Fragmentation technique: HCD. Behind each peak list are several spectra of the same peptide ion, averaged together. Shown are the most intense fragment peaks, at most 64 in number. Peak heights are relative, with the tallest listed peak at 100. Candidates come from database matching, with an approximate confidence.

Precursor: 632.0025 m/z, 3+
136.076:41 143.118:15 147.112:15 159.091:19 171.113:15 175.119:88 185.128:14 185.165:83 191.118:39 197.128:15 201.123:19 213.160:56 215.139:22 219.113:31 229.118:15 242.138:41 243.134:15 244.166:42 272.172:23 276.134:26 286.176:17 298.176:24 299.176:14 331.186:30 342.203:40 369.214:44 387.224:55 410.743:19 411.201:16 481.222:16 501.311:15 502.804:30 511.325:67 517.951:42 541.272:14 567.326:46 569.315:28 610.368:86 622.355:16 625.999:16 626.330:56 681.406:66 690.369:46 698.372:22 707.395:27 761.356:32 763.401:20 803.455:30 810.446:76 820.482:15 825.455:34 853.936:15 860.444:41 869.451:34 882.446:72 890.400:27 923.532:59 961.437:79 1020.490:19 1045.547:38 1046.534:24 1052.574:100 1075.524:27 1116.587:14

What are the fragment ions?
175.119 (y1), 707.395 (y5), 820.482 (y6), 410.743 (y6++), 502.804 (y8++), 567.326 (y9++), 698.372 (y11++), 171.113 (b2), 761.356 (b7), 890.400 (b8), 961.437 (b9), 481.222 (b9++), 860.444 (b15++), 690.369 (y5-NH3), 803.455 (y6-NH3), 853.936 (y14-NH3++), 882.446 (y15-NH3++), 143.118 (a2), 625.999 (p-H2O+++), 626.330 (p-NH3+++), 136.076 (Imm-Y)

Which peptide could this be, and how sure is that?
IGGDRFDEAIINYVRR, 0.99

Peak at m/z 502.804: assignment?
m/z 502.804 = y8++; the last 8 residues (AIINYVRR), charge 2+.